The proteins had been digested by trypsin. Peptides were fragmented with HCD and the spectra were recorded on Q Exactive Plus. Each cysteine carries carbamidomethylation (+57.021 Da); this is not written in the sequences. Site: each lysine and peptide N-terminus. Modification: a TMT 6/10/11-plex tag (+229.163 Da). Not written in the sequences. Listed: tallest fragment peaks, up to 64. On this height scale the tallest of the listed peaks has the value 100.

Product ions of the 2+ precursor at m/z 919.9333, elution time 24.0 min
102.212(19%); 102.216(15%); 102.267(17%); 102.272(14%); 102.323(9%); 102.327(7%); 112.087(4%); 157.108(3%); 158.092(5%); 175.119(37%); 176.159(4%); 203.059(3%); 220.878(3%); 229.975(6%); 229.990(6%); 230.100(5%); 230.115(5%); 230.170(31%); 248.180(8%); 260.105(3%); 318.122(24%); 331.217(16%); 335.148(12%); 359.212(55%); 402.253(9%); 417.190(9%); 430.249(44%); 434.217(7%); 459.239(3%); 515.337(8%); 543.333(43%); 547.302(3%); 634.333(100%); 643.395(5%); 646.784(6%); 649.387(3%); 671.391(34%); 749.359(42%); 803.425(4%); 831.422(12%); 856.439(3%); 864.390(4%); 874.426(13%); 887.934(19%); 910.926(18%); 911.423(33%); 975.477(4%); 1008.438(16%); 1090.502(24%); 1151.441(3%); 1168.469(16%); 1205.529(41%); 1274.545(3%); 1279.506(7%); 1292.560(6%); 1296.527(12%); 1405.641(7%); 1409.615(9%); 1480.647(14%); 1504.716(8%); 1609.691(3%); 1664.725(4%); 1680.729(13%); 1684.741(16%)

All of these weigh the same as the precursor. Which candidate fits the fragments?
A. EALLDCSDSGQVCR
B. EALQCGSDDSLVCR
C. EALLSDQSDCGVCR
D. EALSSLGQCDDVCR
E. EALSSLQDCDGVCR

B, which is EALQCGSDDSLVCR. Matched b and y ions per candidate: 12 for A, 23 for B, 12 for C, 12 for D and 12 for E.

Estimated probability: 99%
Identified fragments:
y5 634.333
b1 359.212
b2 430.249
b3 543.333
y6 749.359
b9 1205.529
y1 175.119
b4 671.391
prec-NH3(2+) 911.423
tag ion 230.170
b8 1090.502
y2-NH3 318.122
prec-H2O(2+) 910.926
y10 1168.469
a1 331.217
y9 1008.438
y13 1480.647
y11 1296.527
y2 335.148
b5 831.422
y12 1409.615
y3-NH3 417.190
a2 402.253
b12 1504.716
a3 515.337
b11 1405.641
y11-NH3 1279.506
y3 434.217
b10 1292.560
y1-NH3 158.092
a4 643.395
imm R-NH3 112.087
b7 975.477
a5 803.425
y7 864.390
b10-H2O 1274.545
y4 547.302
VC internal 260.105
y10-NH3 1151.441
y1-H2O 157.108